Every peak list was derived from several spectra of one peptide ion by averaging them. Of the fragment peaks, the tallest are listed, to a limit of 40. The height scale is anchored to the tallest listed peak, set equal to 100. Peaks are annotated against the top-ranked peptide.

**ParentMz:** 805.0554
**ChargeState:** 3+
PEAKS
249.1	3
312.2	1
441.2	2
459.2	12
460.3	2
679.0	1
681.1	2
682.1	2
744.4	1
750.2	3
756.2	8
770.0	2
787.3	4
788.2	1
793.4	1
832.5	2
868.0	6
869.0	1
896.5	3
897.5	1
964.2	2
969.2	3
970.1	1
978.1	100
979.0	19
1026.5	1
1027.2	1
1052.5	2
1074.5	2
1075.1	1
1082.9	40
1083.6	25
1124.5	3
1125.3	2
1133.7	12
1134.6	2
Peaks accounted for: y2 at 249.1, y10 at 1052.5, b16^2+ at 868.0, b17^2+ at 896.5, b20^2+ at 1082.9, b21^2+ at 1133.7, b21^3+ at 756.2, b21-18^2+ at 1124.5, y4 or b4 at 459.2, y18^2+ or b18^2+ at 978.1
Peptide call: ISEETHHALTELSTNAGYPITE
Match confidence: 0.90
Modifications: none | Formula: C104H161N27O39 | Calculated mass: 2412.1445 Da | Matched intensity: 68% | Bond coverage: 5 of 21 | From protein: Universal stress protein A (uspA, P0AED0) | Location: 62-83 | Taxon: Escherichia coli

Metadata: The sample under study is from Escherichia coli. MS/MS fragmentation: CID. Fragments were measured at unit resolution, so match them within 0.5 m/z.